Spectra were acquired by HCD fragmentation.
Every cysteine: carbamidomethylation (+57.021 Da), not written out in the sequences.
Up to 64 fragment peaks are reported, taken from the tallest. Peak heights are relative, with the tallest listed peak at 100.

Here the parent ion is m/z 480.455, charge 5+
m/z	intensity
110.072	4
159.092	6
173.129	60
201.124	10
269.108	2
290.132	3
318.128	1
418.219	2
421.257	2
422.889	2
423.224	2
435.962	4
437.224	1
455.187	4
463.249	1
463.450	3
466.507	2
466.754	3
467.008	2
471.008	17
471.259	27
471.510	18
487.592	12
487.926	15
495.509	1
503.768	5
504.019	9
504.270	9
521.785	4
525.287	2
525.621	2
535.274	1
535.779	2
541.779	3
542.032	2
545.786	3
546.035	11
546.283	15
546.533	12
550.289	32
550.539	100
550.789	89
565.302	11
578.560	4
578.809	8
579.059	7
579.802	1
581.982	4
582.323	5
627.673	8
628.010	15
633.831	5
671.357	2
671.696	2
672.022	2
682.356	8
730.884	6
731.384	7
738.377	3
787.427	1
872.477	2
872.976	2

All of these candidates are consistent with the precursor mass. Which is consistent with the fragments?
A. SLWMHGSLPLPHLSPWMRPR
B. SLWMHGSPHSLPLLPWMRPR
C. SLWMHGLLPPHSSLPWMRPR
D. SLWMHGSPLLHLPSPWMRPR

SLWMHGLLPPHSSLPWMRPR, labeled C.

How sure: very strong
Annotation:
m/z 173.129: a(2)
m/z 487.926: y(12)(3+) isotope
m/z 628.010: y(16)(3+) isotope
m/z 487.592: y(12)(3+)
m/z 565.302: y(9)(2+)
m/z 201.124: b(2)
m/z 627.673: y(16)(3+)
m/z 682.356: y(11)(2+)
m/z 731.384: y(12)(2+) isotope
m/z 159.092: immonium W
m/z 730.884: y(12)(2+)
m/z 633.831: y(10)(2+)
m/z 521.785: y(8)(2+)
m/z 110.072: immonium H
m/z 581.982: y(15)(3+)
m/z 455.187: int. WMH
m/z 671.696: y(17)(3+) isotope
m/z 423.224: y(10)(3+) isotope
m/z 872.976: y(15)(2+) isotope
m/z 525.621: y(13)(3+) isotope
m/z 525.287: y(13)(3+)
m/z 421.257: int. HGLL
m/z 422.889: y(10)(3+)
m/z 872.477: y(15)(2+)
m/z 671.357: y(17)(3+)
m/z 787.427: y(13)(2+)